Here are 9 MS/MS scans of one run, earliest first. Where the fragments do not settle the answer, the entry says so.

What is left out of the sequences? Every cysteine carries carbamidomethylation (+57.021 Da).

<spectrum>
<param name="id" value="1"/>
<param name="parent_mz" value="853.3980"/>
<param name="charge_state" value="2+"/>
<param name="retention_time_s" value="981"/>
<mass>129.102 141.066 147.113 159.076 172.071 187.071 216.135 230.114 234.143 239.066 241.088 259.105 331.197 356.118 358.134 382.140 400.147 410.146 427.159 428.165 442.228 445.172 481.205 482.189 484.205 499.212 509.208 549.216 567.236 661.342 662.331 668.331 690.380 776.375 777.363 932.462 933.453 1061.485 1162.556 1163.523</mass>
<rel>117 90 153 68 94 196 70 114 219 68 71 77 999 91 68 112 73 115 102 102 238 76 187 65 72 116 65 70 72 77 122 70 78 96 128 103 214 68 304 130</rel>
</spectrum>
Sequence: ADGNSVTQGVDTTQ(deam)PSK
Confidence: 0.85
Peak annotations: 129.102 y1-H2O; 147.113 y1; 159.076 a2; 172.071 int(GN); 187.071 b2; 216.135 y2-H2O; 230.114 int(TQ); 234.143 y2; 259.105 int(GNS); 331.197 y3; 358.134 b4; 427.159 b5-H2O; 442.228 y4-H2O; 445.172 b5; 662.331 y6; 777.363 y7; 933.453 y9; 1162.556 y11

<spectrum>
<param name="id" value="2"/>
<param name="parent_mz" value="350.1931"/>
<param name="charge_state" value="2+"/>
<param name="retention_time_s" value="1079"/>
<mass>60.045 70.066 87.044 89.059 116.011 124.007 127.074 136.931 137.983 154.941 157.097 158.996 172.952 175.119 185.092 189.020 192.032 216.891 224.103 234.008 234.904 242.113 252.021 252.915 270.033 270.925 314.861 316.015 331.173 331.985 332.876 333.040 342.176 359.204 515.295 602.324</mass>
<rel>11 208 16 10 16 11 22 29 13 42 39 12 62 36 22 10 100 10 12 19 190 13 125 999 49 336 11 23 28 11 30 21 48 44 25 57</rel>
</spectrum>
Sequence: (+26)-SAGVPSR
Confidence: 0.25
Peak annotations: 60.045 immonium S; 70.066 immonium P; 157.097 a2; 175.119 y1; 185.092 b2; 224.103 b3-H2O; 242.113 b3; 342.176 y3-NH3; 359.204 y3; 515.295 y5

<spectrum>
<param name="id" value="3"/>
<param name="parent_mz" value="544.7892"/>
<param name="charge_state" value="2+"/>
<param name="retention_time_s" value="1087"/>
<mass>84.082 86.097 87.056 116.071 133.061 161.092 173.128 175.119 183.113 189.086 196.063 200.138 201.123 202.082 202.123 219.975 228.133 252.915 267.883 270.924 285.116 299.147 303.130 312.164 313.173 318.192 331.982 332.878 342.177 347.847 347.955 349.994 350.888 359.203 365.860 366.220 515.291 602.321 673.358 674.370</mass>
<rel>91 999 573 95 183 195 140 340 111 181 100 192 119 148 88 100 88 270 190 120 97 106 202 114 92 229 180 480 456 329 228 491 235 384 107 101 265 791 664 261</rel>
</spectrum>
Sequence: TSNLASGVP(ox)AR
Confidence: 0.75
Peak annotations: 86.097 immonium L/I; 87.056 immonium N; 161.092 a2; 175.119 y1; 189.086 b2; 200.138 int(NL-CO); 202.082 int(SN); 228.133 int(NL); 285.116 b3-H2O; 303.130 b3; 342.177 y3-NH3; 359.203 y3; 515.291 y5; 602.321 y6; 673.358 y7

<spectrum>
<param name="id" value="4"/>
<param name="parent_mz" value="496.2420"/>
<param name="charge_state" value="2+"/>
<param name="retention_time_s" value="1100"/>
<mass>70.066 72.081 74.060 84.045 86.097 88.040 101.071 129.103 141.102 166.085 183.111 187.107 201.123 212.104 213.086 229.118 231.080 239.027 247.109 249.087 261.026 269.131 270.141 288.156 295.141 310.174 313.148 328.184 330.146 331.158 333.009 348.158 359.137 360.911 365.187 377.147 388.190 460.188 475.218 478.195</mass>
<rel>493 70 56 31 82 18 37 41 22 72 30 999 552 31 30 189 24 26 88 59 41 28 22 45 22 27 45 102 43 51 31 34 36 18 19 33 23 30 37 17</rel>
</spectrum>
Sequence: DIVM(ox)TQTAP
Confidence: 0.98
Peak annotations: 70.066 immonium P; 72.081 immonium V; 74.060 immonium T; 84.045 immonium Q-NH3; 86.097 immonium L/I; 88.040 a1; 101.071 immonium Q; 187.107 y2; 201.123 a2; 229.118 b2; 247.109 int(VM(ox)); 270.141 y3-H2O; 288.156 y3; 310.174 b3-H2O; 313.148 int(TQT-H2O); 328.184 b3; 330.146 int(VM(ox)T-H2O); 331.158 int(TQT); 348.158 int(VM(ox)T); 359.137 int(M(ox)TQ-H2O); 377.147 int(M(ox)TQ); 475.218 b4; 478.195 int(M(ox)TQT)

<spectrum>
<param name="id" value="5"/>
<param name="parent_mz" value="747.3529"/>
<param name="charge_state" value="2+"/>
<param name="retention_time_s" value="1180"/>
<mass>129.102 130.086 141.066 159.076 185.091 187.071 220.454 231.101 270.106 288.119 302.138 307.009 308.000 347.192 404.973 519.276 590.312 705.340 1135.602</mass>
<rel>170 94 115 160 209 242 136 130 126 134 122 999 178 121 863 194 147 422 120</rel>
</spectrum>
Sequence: GETTTEAVDAATAEK
Confidence: 0.90
Peak annotations: 129.102 y1-H2O; 130.086 y1-NH3; 159.076 a2; 187.071 b2; 270.106 b3-H2O; 288.119 b3; 347.192 y3; 519.276 y5; 590.312 y6; 705.340 y7

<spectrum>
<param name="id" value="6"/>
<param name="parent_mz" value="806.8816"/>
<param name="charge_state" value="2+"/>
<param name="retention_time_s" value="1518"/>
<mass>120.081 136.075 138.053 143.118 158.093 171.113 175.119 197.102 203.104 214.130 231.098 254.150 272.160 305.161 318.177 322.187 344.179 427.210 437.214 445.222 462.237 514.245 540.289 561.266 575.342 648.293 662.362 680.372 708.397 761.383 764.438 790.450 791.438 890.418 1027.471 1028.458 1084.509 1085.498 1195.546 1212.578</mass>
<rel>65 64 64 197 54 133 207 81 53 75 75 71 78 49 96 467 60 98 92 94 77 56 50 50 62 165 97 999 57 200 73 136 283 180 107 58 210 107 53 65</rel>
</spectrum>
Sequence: AVTEQGHELSNEE(me)R
Confidence: 0.85
Runners-up: AVTEQGHELSNE(me)ER 0.05
Peak annotations for the first candidate: 143.118 a2; 158.093 y1-NH3; 171.113 b2; 175.119 y1; 254.150 b3-H2O; 272.160 b3; 318.177 y2; 437.214 int(GHEL); 514.245 y8++; 561.266 y4; 648.293 y5; 761.383 y6; 890.418 y7; 1027.471 y8; 1084.509 y9; 1195.546 y10-NH3; 1212.578 y10

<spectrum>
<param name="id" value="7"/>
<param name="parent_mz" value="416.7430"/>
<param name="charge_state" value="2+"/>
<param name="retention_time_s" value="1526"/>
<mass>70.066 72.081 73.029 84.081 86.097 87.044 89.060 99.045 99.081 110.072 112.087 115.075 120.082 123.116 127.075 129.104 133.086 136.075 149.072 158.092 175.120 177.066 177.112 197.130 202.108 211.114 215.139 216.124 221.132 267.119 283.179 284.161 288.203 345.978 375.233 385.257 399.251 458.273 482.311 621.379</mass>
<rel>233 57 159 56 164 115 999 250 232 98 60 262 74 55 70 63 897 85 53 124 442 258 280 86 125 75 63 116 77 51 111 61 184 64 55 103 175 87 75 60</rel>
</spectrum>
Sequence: (+26)-GVQHPLR
Confidence: 0.85
Peak annotations: 70.066 immonium P; 72.081 immonium V; 86.097 immonium L/I; 110.072 immonium H; 112.087 immonium R-NH3; 158.092 y1-NH3; 175.120 y1; 283.179 a3; 288.203 y2; 385.257 y3

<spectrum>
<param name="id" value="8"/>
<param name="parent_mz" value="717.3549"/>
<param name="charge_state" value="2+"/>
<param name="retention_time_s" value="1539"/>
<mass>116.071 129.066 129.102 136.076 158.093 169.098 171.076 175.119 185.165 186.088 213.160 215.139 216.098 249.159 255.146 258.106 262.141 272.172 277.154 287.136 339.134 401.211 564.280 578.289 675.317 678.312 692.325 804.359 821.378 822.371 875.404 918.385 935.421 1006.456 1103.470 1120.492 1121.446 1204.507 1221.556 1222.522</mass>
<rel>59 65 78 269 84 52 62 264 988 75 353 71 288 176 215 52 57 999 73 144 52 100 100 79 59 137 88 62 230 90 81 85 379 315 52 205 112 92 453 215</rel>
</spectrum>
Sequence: VITNANE(me)NYEPR
Confidence: 0.85
Peak annotations: 136.076 immonium Y; 158.093 y1-NH3; 175.119 y1; 185.165 a2; 186.088 int(NA); 213.160 b2; 215.139 int(IT); 216.098 int(TN); 255.146 y2-NH3; 258.106 int(NE(me)); 272.172 y2; 287.136 int(TNA); 401.211 y3; 564.280 y4; 678.312 y5; 804.359 y6-NH3; 821.378 y6; 918.385 y7-NH3; 935.421 y7; 1006.456 y8; 1103.470 y9-NH3; 1120.492 y9; 1204.507 y10-NH3; 1221.556 y10

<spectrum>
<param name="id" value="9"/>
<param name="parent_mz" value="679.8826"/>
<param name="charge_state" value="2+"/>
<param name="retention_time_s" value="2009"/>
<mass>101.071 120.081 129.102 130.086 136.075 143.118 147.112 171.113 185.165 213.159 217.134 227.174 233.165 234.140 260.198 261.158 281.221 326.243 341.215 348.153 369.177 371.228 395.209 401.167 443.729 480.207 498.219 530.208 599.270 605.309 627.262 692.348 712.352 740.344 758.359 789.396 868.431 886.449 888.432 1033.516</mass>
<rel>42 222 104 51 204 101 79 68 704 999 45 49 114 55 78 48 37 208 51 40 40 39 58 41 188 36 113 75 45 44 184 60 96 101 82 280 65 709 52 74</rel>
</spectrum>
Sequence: VILFPPSSEELK
Confidence: 0.99
Peak annotations: 120.081 immonium F; 129.102 y1-H2O; 130.086 y1-NH3; 147.112 y1; 185.165 a2; 213.159 b2; 227.174 int(IL); 233.165 int(LF-CO); 260.198 y2; 261.158 int(LF); 326.243 b3; 369.177 int(PPSS); 371.228 y3-H2O; 401.167 int(PSSE); 443.729 y8++; 498.219 int(PPSSE); 530.208 int(PSSEE); 605.309 y5; 627.262 int(PPSSEE); 692.348 y6; 789.396 y7; 868.431 y8-H2O; 886.449 y8; 1033.516 y9

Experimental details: The biological source of the sample is Mus musculus. Conditions of this sample: material: cerebral cortex; genotype: Cre control; sex: male; time: 3 months of age; extract: anti-14-3-3θ immunoprecipitation. Protease used: trypsin. Fragmentation was carried out by HCD, with LTQ Orbitrap Velos as the instrument.